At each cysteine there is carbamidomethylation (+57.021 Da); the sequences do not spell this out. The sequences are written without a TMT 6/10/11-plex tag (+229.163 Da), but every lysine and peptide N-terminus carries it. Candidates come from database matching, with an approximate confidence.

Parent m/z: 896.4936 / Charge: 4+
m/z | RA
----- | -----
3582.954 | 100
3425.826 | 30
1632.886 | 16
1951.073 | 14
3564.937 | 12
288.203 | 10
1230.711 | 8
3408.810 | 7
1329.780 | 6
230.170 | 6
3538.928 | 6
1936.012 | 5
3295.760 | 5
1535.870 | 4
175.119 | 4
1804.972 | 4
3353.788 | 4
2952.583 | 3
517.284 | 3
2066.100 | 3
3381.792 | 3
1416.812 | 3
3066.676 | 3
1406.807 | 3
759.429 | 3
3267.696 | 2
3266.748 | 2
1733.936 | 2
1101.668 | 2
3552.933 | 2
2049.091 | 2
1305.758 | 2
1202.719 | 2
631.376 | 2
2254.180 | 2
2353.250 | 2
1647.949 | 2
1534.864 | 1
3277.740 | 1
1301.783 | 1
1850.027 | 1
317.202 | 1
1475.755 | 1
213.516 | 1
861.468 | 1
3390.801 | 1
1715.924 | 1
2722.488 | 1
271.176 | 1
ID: SAELNKEVSTN[Deamidated]TAMIQTSKTEITELR
Conf.: 0.99
Modified residues: deamidation on N11
Chemical formula: C144[13C]12H267N36[15N]3O53S
Calculated mass: 3581.9431 Da
Error: +0.6 ppm
Bond coverage: 18 of 25
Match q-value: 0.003
Protein's organism: Homo sapiens
Precursor neutral mass: 3581.945 Da
Interpreted peaks:
  175.119 y1
  230.170 intact tag
  271.176 y2-NH3
  288.203 y2
  317.202 b1
  517.284 b3
  631.376 y5
  759.429 b10++
  861.468 y7
  1101.668 b6
  1202.719 a7
  1230.711 b7
  1301.783 a8
  1305.758 y9
  1329.780 b8
  1406.807 y10
  1416.812 b9
  1534.864 y11
  1632.886 b11
  1647.949 y12
  1715.924 b12-H2O
  1733.936 b12
  1804.972 b13
  1850.027 y14
  1936.012 b14
  1951.073 y15
  2049.091 b15
  2066.100 y16
  2254.180 y18
  2353.250 y19
  2722.488 b19
  2952.583 b21
  3066.676 y23
  3266.748 y25
  3277.740 b24-H2O
  3295.760 b24
  3582.954 parent

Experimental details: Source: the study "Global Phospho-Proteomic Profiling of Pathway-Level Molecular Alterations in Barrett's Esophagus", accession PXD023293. Derived from Homo sapiens. Sample conditions: material: esophageal biopsy; multiplexed: Barrett's esophagus, paired adjacent normal and non-Barrett's control biopsies. The proteins were cleaved with trypsin. Spectra were acquired on Q Exactive HF-X. The software merged each recognised isotope cluster into one peak at charge 1.